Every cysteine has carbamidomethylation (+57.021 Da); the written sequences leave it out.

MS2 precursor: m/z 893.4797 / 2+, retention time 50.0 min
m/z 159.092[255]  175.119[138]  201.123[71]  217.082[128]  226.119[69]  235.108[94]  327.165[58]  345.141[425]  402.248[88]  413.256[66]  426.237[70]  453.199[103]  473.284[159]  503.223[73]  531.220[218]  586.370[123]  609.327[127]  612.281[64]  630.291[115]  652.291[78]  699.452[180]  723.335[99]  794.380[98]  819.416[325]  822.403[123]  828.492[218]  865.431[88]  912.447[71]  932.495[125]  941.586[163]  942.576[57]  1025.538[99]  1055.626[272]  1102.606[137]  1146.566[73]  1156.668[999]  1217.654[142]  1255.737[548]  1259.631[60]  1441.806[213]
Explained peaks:
y1: 175.119
y3: 402.248
y4: 473.284
y5: 586.370
y6: 699.452
y7: 828.492
y8: 941.586
y9: 1055.626
y10: 1156.668
y11: 1255.737
y12: 1441.806
b2: 217.082
b3: 345.141
b4: 531.220
b5: 630.291
b5-H2O: 612.281
a4: 503.223
int VT: 201.123
immonium W: 159.092
Peptide: TDQWVTNLELLANLR
Probability: 99%
Modified residues: none | Molecular formula: C79H128N22O25 | Precursor error: +1.5 ppm | Bond coverage: 12 of 14 | Measured neutral mass: 1784.945 Da

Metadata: The biological material was derived from Nicotiana benthamiana. Sample details: material: leaf; treatment: biotin labelling; time: 2 h; extract: streptavidin enrichment of biotinylated proteins. Protease used: trypsin. Fragmentation: HCD; instrument: Q Exactive.